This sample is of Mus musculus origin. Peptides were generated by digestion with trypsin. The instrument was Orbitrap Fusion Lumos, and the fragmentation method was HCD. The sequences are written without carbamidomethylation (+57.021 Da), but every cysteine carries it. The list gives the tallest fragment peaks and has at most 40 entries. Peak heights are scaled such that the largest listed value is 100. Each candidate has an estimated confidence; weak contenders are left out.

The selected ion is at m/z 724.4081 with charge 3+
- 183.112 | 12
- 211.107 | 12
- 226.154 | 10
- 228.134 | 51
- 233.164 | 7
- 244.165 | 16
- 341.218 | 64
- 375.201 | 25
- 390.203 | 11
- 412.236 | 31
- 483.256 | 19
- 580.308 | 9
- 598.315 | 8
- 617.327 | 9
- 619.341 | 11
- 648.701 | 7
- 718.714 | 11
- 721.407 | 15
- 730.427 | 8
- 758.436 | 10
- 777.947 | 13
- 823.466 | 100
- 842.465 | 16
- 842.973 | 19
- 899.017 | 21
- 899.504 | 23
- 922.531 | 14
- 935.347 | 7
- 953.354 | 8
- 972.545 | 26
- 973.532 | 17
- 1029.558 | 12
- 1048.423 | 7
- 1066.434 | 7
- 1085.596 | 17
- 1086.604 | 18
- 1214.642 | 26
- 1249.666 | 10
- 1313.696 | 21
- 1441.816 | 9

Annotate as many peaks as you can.
b2-17 at 211.107; y2-18 at 226.154; b2 at 228.134; y2 at 244.165; y3 at 341.218; b3 at 375.201; int FLE at 390.203; y7(2+) at 412.236; int PKQE at 483.256; y5-18 at 580.308; y5 at 598.315; b5 at 617.327; y16(3+) at 648.701; y12(2+) at 721.407; y13(2+) at 777.947; y7 at 823.466; y14(2+) at 842.465; b14-17(2+) at 842.973; y15(2+) at 899.017; y8 at 922.531; y16(2+) at 972.545; y17(2+) at 1029.558; y9 at 1085.596; b9 at 1086.604; y10 at 1214.642; b10 at 1249.666; y11 at 1313.696; y12 at 1441.816

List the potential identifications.
LNFLEIKVEYVPKQEPPK
Confidence: 99%